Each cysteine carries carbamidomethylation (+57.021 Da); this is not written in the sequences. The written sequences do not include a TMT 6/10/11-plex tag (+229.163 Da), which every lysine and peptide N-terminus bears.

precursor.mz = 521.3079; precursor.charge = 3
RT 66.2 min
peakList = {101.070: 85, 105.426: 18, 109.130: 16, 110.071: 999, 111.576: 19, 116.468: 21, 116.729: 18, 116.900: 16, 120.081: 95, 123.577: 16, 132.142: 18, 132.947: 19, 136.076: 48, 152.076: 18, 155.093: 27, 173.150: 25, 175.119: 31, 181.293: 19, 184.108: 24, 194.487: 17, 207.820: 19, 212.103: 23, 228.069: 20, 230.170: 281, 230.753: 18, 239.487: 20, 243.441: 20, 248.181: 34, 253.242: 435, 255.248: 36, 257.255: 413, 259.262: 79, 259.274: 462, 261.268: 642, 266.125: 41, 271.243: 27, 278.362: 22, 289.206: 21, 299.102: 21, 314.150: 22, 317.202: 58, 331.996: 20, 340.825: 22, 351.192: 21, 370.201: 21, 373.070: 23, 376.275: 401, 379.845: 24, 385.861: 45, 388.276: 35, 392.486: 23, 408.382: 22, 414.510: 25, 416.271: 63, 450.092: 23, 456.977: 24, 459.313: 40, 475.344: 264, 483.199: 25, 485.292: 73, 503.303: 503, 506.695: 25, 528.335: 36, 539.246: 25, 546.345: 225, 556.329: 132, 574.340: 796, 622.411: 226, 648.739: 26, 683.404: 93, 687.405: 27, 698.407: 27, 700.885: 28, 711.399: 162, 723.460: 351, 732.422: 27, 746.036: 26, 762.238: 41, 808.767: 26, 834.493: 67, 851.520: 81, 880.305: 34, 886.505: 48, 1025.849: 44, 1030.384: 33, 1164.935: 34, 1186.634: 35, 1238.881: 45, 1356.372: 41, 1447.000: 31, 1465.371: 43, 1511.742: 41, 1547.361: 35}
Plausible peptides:
1. SVSAHQTFVK (prob. 0.99)
PTMs: only the fixed ones
Molecular formula: C65[13C]8H118N16[15N]2O19
Precursor mass error: -0.7 ppm
Explained intensity: 57%
Backbone bonds with an ion: 9 of 9
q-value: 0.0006
Protein's organism: Mytilus galloprovincialis
Measured neutral mass: 1560.902 Da
Identified fragments: {"y1+ +K": 376.275, "y2+ +V": 475.344, "y3+ +F": 622.411, "y4+ +T": 723.460, "y5+ +Q": 851.520, "b1+ +S": 317.202, "b2+ +V": 416.271, "b3+ +S": 503.303, "b4+ +A": 574.340, "b5+ +H": 711.399, "b9+": 1186.634, "y5-NH3+": 834.493, "b3-H2O+": 485.292, "b4-H2O+": 556.329, "a1+": 289.206, "a2+": 388.276, "a4+": 546.345, "a5+": 683.404, "internal-HQ": 266.125, "immonium Q": 101.070, "immonium H": 110.071, "immonium F": 120.081, "cleaved tag": 230.170}

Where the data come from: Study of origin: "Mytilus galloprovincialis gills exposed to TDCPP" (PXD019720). In terms of species, the sample is from Mytilus galloprovincialis. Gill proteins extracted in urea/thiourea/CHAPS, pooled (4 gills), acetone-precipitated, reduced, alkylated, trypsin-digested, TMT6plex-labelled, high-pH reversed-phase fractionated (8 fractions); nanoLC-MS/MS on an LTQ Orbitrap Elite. Recorded for this sample: run type: fraction series; material: gills; mixed conditions: control, solvent control (acetone) and TDCPP 10 µg/L at 7 and 28 days; extract: high pH reversed-phase peptide fraction; fraction: fraction 7. Proteins were subjected to digestion with trypsin. These spectra were measured on LTQ Orbitrap Elite.